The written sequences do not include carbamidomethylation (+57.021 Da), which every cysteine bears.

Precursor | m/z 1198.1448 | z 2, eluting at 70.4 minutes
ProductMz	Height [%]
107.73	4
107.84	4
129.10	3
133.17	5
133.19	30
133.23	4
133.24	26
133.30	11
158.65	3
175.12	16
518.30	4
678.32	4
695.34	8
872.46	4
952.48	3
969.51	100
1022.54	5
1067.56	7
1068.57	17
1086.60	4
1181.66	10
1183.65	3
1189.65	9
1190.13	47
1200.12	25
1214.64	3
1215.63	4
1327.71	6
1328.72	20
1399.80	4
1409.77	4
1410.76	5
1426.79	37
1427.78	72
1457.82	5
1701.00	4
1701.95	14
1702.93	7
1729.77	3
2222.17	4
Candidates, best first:
1) (pyro)-QIKNNNPFKFLVPPQESQKR (high)
PTMs: cyclisation to pyroglutamate on the N-terminus; Formula: C109H171N31O30; Theoretical neutral mass: 2394.2808 Da; Precursor error: -2.4 ppm; Matched intensity: 46%; Order not fixed by the main ion series: Q1-N6, P7-K9, P14-E16, S17-K19
Assignments: 175.12 y1, 518.30 y4, 678.32 b6-17, 695.34 b6, 872.46 y7, 952.48 y8-17, 969.51 y8, 1067.56 b9, 1068.57 y9, 1181.66 y10, 1214.64 b10, 1327.71 b11, 1328.72 y11, 1409.77 b12-17, 1410.76 b12-17 isotope, 1426.79 b12

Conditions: Experimental condition: material: tempeh; extract: SDS lysate, S-Trap tryptic peptides. The peptides result from digestion with trypsin. Setup: Orbitrap Exploris 480, HCD.